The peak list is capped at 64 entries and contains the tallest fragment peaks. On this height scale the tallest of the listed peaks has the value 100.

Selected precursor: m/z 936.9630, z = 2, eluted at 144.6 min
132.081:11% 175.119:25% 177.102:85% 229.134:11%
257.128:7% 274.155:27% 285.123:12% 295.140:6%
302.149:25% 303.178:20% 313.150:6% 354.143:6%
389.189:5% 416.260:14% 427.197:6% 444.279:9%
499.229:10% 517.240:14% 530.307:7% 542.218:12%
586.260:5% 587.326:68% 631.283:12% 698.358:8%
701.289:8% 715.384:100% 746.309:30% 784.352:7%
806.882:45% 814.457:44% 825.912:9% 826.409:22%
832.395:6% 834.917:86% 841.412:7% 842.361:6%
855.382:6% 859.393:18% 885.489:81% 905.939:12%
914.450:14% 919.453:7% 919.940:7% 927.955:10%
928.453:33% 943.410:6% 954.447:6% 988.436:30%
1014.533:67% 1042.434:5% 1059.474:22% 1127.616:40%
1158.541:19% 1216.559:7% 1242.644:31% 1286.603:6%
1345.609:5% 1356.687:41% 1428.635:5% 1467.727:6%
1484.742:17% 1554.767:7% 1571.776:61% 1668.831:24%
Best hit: [Carbamidomethyl]-FPSQNDLEAVQGNIQR (uncertain)
Precursor neutral mass: 1871.911 Da
Ion assignments:
175.119,y1
303.178,y2
416.260,y3
530.307,y4
587.326,y5
715.384,y6
814.457,y7
885.489,y8
1014.533,y9
1127.616,y10
1242.644,y11
1356.687,y12
1484.742,y13
1571.776,y14
1668.831,y15
834.917,y15^2+
302.149,b2
517.240,b4
631.283,b5
746.309,b6
859.393,b7
988.436,b8
1059.474,b9
1158.541,b10
1286.603,b11
698.358,y6-NH3
1467.727,y13-NH3
825.912,y15-H2O^2+
826.409,y15-NH3^2+
499.229,b4-H2O
842.361,b7-NH3
177.102,a1
274.155,a2
927.955,p-H2O^2+
928.453,p-NH3^2+
295.140,PSQ-H2O internal
313.150,PSQ internal
427.197,PSQN internal
542.218,PSQND internal

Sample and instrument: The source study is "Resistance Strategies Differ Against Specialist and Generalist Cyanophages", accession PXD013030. Sample conditions: organism: Synechococcus; treatment: cyanophage infection. Enzymatic digestion was performed using trypsin. MS instrument: Q Exactive | fragmentation: HCD.